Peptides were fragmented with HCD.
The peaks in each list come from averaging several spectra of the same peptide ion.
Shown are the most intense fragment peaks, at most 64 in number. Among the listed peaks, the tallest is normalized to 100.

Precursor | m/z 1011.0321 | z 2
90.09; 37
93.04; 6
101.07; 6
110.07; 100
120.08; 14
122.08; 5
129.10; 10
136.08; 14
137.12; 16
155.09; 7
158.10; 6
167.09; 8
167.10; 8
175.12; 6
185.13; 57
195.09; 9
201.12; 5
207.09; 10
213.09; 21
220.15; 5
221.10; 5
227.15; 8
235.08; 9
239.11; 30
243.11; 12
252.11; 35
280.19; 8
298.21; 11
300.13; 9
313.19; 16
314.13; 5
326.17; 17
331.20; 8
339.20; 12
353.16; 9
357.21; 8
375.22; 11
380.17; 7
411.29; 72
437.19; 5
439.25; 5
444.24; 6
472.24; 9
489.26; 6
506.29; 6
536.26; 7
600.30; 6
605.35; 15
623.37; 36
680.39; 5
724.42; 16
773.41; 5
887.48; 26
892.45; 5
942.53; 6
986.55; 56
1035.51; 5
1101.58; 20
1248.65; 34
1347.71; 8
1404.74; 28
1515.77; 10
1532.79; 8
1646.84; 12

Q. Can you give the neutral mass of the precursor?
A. M = (m/z − 1.00728) × 2 = 2020.050 Da.

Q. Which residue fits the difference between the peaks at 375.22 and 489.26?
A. Observed 114.04, residue mass 114.04, matched to asparagine (N).

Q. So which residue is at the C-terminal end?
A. Arginine, written R.

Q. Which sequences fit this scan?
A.
#1 K(+8.01)THNQGVFDVYTPDILR(+10.01)	99%

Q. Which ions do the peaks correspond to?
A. 110.07: immonium H, 411.29: y3, 185.13: y1, 986.55: y8, 623.37: y5, 252.11: internal HN, 1248.65: y10, 239.11: internal TH, 1404.74: y12, 887.48: y7, 213.09: internal PD, 1101.58: y9, 326.17: internal PDI, 724.42: y6, 136.08: immonium Y, 120.08: immonium F, 243.11: internal NQ, 1646.84: y14, 375.22: b3, 298.21: y2, 1515.77: y13-NH3, 472.24: b4-NH3, 353.16: internal THN, 300.13: internal NQG, 1347.71: y11, 357.21: b3-H2O, 1532.79: y13, 380.17: internal HNQ, 600.30: b5-NH3, 489.26: b4, 101.07: immonium Q, 1035.51: b9, 439.25: internal PDIL, 437.19: internal HNQG, 220.15: b2-H2O, 773.41: b7, 314.13: internal TPD, 892.45: y15(2+), 221.10: internal TH-H2O